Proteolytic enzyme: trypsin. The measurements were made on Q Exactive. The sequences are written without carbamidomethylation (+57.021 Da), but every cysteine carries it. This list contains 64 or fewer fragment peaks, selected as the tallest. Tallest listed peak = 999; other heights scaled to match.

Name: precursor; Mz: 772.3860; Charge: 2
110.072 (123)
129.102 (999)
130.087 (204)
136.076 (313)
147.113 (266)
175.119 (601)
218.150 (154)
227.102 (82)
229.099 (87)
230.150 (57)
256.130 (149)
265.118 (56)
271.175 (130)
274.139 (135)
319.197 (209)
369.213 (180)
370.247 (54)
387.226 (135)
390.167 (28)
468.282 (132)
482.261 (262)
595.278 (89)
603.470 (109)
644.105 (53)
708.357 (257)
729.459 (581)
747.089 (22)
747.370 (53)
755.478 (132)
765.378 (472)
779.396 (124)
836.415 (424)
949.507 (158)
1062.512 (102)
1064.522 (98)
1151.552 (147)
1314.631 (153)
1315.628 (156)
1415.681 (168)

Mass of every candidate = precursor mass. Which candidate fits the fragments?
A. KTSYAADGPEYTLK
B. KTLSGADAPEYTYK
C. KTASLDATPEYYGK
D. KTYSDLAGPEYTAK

KTYSDLAGPEYTAK, option D.

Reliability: confident
Ions assigned: 129.10 y1-H2O, 130.09 y1-NH3, 136.08 immonium Y, 147.11 y1, 218.15 y2, 227.10 internal PE, 230.15 b2, 265.12 internal TY, 319.20 y3, 390.17 internal PEY, 482.26 y4, 595.28 b5, 708.36 b6, 747.37 y7-H2O, 765.38 y7, 779.40 b7, 836.42 b8, 949.51 y9, 1062.51 b10, 1064.52 y10, 1151.55 y11, 1314.63 y12, 1315.63 y12 iso1, 1415.68 y13